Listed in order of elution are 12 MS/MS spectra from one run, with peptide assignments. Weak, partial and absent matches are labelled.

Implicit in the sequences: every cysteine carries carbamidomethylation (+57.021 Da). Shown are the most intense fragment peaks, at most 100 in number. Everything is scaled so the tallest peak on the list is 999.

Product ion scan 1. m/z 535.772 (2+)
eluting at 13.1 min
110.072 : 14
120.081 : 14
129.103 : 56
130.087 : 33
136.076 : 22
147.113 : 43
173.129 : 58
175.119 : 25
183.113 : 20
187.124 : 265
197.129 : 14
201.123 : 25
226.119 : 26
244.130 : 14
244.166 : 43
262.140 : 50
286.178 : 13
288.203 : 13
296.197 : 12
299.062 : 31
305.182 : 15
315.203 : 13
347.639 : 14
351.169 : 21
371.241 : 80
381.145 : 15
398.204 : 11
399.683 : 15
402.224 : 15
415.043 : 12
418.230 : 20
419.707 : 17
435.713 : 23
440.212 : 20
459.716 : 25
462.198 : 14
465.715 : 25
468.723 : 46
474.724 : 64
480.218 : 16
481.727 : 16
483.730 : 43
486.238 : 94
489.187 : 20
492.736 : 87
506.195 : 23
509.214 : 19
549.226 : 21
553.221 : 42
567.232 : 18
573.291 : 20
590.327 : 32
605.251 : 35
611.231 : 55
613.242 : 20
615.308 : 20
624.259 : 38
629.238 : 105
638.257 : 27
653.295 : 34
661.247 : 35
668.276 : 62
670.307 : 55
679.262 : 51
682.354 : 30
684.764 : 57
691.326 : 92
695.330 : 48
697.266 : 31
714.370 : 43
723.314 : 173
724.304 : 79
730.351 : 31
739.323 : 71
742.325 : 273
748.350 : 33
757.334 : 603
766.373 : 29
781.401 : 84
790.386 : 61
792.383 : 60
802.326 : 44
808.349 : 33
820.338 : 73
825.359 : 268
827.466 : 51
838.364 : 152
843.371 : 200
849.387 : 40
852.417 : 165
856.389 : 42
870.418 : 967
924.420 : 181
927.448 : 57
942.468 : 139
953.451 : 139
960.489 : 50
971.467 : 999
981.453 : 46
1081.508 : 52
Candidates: unassigned

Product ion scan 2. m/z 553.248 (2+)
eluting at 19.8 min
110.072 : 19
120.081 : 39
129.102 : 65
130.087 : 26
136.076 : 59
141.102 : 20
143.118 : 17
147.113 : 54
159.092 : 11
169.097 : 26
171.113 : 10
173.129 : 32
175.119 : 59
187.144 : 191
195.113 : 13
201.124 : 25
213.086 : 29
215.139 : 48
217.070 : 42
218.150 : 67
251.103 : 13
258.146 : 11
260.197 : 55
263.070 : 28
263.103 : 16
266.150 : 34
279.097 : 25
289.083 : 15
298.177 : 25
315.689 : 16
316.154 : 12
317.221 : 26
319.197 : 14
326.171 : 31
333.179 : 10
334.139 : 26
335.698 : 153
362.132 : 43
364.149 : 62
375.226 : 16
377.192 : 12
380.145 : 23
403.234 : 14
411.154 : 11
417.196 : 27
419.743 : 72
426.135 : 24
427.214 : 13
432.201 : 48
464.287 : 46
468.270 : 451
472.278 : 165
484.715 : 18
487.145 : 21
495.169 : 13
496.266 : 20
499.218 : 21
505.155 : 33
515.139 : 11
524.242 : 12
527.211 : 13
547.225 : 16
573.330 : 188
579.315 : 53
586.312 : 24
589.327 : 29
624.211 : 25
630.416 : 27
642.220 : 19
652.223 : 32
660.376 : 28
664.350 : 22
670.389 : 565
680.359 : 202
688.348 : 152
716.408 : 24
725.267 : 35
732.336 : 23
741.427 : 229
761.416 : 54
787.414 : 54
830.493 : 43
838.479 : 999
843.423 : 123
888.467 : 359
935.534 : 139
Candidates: unknown

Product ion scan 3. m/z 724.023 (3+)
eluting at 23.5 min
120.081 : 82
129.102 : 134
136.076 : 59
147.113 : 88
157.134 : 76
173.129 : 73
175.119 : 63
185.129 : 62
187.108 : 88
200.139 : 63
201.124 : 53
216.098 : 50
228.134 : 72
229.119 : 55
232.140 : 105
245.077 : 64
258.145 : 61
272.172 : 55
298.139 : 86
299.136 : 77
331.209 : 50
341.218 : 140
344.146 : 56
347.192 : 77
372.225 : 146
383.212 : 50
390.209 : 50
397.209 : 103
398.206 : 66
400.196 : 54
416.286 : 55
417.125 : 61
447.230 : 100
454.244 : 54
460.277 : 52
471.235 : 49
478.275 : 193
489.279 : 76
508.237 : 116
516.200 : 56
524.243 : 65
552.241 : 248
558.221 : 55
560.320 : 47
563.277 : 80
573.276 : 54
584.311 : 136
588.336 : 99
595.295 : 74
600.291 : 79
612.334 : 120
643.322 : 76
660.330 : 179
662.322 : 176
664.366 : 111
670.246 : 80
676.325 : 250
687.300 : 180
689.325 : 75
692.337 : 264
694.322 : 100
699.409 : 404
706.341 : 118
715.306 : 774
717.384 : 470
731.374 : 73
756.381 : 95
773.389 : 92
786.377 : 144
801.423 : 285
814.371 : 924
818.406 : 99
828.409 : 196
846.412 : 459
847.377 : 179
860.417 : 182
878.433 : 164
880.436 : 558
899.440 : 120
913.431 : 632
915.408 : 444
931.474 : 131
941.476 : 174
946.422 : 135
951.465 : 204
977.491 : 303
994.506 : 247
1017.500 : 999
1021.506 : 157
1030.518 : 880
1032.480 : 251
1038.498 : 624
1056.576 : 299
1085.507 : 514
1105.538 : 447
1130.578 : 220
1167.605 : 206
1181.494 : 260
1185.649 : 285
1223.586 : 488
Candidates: unknown

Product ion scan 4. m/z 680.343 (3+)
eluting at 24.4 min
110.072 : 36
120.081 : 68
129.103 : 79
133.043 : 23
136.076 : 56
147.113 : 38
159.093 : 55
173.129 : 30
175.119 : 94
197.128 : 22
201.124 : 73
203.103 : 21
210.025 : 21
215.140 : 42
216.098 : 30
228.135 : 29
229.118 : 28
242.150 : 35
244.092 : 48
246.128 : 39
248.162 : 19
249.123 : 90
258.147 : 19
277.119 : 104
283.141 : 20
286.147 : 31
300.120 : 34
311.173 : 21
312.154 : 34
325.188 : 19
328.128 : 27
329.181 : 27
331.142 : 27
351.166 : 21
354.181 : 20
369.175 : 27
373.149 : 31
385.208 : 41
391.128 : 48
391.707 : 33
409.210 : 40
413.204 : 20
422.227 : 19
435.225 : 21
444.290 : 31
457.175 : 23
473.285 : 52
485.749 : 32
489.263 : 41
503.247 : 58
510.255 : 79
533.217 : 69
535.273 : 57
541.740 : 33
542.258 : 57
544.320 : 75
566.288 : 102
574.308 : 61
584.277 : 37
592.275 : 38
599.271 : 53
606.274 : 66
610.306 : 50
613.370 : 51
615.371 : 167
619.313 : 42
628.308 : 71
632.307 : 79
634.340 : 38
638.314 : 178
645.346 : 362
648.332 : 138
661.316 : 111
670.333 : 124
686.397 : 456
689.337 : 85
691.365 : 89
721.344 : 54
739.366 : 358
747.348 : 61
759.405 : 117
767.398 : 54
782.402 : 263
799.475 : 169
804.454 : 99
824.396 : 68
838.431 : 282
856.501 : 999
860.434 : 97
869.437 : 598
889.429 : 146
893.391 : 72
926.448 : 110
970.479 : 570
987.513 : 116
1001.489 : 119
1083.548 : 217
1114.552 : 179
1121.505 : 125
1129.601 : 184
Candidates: unassigned

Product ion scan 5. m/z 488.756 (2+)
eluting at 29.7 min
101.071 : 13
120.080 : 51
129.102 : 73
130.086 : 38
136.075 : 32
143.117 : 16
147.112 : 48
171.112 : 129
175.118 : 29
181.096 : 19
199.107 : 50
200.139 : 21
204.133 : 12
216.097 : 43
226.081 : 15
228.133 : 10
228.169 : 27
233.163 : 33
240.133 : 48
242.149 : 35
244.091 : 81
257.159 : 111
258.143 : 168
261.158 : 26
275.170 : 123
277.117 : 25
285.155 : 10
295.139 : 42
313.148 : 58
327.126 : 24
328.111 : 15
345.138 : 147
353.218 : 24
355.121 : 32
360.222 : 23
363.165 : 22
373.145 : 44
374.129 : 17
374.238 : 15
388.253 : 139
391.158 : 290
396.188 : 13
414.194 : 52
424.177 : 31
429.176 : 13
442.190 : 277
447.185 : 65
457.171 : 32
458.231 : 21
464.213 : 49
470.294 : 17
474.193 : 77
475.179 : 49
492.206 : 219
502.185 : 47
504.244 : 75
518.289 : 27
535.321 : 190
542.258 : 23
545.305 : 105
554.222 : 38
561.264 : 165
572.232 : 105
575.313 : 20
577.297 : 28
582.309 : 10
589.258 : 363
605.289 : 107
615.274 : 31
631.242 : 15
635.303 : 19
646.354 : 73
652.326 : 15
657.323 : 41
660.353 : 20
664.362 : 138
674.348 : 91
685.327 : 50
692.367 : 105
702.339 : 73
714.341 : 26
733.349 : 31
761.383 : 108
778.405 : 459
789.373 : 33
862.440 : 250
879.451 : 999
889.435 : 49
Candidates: not identified

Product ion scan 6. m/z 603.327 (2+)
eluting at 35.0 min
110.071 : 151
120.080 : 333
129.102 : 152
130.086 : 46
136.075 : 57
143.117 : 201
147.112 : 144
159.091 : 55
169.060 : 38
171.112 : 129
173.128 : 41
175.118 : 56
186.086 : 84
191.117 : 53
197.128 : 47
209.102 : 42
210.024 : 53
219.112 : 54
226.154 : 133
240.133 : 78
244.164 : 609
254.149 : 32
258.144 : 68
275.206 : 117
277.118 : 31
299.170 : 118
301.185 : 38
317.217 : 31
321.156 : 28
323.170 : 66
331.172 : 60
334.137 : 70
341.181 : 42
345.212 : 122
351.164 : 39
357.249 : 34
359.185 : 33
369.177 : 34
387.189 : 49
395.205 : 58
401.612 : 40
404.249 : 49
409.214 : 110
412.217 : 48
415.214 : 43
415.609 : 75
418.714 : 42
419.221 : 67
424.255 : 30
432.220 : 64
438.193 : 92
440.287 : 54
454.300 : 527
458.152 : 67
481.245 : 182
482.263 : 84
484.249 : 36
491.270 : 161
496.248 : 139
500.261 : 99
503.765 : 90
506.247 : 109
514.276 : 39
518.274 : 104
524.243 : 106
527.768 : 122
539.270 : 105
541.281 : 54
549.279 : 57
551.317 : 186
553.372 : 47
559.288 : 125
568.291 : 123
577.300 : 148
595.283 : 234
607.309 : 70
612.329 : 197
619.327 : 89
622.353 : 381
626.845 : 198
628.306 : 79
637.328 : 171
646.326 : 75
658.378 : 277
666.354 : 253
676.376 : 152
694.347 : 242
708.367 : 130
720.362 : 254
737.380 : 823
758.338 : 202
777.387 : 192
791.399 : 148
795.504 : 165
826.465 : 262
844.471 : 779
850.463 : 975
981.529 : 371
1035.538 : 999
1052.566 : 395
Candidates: none found

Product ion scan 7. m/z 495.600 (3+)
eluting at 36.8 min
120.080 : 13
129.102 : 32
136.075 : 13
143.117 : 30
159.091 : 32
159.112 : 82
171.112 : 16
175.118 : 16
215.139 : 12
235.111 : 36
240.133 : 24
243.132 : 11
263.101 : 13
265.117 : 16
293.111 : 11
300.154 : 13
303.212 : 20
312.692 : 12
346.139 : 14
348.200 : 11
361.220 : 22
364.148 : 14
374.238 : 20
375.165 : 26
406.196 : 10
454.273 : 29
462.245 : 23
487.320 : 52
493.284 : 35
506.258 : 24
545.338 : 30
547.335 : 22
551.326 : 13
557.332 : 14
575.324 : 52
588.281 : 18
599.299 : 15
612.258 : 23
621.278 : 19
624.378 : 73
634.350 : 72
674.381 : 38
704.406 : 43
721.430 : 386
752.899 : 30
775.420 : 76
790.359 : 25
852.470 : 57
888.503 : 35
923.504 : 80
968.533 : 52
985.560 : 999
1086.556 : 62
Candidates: not identified

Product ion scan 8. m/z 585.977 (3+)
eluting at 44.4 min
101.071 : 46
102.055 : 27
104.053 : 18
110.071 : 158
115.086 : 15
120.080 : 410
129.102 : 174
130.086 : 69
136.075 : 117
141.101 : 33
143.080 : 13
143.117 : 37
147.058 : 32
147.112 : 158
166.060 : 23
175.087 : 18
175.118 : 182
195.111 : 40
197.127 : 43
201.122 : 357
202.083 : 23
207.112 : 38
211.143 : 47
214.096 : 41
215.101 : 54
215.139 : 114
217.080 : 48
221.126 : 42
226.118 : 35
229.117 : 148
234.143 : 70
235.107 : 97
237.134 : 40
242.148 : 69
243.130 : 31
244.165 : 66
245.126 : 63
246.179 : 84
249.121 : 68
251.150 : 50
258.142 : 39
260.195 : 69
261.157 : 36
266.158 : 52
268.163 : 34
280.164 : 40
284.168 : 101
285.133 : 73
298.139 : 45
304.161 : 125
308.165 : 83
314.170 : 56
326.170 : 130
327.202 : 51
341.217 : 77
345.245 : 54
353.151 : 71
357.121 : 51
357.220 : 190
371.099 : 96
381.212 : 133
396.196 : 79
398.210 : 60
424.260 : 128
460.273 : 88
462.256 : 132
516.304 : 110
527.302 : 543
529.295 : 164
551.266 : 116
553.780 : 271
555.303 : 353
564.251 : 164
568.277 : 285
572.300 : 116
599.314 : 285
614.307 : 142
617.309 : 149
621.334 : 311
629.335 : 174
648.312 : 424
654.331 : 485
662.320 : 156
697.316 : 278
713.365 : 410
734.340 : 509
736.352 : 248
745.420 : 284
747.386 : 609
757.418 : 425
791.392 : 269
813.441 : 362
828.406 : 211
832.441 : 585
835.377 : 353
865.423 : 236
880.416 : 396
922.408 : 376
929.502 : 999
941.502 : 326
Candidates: unassigned

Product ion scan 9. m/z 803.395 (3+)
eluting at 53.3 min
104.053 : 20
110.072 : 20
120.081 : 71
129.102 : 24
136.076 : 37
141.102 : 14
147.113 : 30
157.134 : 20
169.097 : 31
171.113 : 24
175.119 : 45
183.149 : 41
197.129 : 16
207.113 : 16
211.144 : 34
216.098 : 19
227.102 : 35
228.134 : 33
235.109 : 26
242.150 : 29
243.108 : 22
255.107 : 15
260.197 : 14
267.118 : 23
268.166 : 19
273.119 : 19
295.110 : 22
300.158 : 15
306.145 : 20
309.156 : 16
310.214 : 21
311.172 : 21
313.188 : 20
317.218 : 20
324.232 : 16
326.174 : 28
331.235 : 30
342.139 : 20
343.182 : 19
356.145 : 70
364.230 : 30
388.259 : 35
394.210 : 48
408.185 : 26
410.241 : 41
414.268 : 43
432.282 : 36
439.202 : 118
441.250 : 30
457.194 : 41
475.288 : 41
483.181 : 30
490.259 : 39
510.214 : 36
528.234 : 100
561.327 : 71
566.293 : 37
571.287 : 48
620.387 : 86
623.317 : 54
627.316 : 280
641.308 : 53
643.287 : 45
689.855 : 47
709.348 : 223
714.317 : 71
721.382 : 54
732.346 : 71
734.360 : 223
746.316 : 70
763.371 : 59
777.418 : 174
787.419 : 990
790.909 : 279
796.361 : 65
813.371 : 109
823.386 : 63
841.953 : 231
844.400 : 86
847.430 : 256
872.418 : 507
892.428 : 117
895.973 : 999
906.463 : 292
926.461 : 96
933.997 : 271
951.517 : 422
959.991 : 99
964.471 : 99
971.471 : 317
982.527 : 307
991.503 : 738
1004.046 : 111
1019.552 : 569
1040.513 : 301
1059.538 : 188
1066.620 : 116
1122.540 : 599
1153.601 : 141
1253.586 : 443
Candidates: no peptide assigned

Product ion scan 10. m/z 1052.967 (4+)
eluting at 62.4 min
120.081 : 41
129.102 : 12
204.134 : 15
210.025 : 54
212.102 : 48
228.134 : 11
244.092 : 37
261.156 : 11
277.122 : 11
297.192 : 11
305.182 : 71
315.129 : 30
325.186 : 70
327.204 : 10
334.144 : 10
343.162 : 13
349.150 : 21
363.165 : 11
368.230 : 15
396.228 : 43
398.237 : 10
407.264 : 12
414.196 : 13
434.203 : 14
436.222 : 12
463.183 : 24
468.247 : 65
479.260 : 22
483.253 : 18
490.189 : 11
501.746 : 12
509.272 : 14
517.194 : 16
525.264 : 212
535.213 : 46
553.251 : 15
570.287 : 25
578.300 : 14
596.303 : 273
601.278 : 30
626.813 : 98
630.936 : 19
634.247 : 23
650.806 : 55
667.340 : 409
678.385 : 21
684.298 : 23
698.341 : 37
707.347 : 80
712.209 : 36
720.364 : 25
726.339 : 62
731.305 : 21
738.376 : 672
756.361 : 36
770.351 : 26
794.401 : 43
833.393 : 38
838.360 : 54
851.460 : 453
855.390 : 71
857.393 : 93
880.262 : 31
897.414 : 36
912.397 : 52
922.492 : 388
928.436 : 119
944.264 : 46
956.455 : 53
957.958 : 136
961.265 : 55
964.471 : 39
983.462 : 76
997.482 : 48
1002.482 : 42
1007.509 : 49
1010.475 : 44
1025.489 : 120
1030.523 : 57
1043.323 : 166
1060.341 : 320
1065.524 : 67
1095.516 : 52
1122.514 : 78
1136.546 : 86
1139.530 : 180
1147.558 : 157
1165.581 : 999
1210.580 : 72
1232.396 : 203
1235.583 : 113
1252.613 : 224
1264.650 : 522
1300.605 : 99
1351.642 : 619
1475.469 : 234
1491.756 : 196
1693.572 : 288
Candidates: no confident match

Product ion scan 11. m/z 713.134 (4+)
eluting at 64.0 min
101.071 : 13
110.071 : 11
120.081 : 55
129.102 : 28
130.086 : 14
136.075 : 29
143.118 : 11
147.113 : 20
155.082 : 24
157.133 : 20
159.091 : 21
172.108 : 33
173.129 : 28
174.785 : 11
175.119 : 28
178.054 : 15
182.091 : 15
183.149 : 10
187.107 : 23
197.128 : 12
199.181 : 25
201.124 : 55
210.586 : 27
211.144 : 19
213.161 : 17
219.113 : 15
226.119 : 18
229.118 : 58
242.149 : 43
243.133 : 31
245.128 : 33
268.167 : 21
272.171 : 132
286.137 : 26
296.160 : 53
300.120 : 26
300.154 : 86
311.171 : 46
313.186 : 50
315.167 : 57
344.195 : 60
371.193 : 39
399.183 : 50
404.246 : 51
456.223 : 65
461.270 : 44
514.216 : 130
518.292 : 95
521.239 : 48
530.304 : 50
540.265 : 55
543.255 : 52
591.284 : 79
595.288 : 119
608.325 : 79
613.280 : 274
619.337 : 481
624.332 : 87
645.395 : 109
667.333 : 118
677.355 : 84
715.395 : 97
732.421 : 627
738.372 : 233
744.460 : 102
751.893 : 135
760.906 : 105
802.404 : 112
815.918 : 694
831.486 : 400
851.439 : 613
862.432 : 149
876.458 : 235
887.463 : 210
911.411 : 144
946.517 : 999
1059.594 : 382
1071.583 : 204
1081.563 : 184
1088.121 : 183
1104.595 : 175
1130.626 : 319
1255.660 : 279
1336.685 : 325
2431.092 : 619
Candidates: no peptide assigned

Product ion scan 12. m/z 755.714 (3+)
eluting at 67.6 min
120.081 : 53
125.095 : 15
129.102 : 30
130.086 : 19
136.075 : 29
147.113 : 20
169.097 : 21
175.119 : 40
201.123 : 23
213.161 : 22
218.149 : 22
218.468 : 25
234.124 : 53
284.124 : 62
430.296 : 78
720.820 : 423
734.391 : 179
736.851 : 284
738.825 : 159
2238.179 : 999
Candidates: unknown

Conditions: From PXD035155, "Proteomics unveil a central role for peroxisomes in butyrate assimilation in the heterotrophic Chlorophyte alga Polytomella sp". This one is from Polytomella sp. SAG 198.80. Conditions of this sample: strain: SAG 198.80; material: cells; medium: HAP medium with acetate (1 gC/L); time: exponential growth phase. The peptides result from digestion with trypsin. Run on Q Exactive HF.